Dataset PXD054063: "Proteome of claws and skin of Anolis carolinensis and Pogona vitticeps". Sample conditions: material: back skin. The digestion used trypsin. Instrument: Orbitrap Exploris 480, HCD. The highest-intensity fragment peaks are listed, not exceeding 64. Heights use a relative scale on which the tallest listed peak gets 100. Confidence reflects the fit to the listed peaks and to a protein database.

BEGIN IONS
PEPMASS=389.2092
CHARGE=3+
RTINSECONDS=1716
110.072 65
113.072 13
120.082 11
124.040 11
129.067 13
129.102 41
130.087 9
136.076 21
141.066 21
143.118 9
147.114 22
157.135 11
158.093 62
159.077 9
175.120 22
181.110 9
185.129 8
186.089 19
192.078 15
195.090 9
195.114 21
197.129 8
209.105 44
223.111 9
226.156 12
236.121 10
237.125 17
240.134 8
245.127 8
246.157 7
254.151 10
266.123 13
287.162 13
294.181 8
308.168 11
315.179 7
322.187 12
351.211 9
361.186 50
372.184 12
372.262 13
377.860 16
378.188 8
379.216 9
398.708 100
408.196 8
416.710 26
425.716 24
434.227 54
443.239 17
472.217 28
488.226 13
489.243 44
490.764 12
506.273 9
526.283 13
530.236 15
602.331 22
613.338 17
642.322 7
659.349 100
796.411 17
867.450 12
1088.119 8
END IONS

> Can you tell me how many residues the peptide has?
A total of 11 residues.

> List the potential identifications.
NALAHGLQS(fo)AR
Confidence: 0.90

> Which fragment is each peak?
y1 +R (175.120) | y2 +A (246.157) | y3 +S(fo) (361.186) | y4 +Q (489.243) | y4++ (245.127) | y5 +L (602.331) | y6 +G (659.349) | y7 +H (796.411) | y7++ (398.708) | y8 +A (867.450) | y8++ (434.227) | y9++ +L (490.764) | y10++ +A (526.283) | b2 +NA (186.089) | y4-NH3 (472.217) | y4-H2O++ (236.121) | y6-NH3 (642.322) | y8-NH3++ (425.716) | a2 (158.093) | internal AL-CO (157.135) | internal AH-CO (181.110) | internal AL (185.129) | internal HG (195.090) | internal AH (209.105) | internal LAH (322.187) | Imm-H (110.072)

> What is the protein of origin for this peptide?
Myosin heavy chain 4 (LOC107982410, L7N035, Anolis carolinensis), residues 1328 to 1338; it is shared, with other genes numbering 4.

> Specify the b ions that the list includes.
b2.

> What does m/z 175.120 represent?
The ion y1 accounts for m/z 175.120: the last residue (R), charge 1+.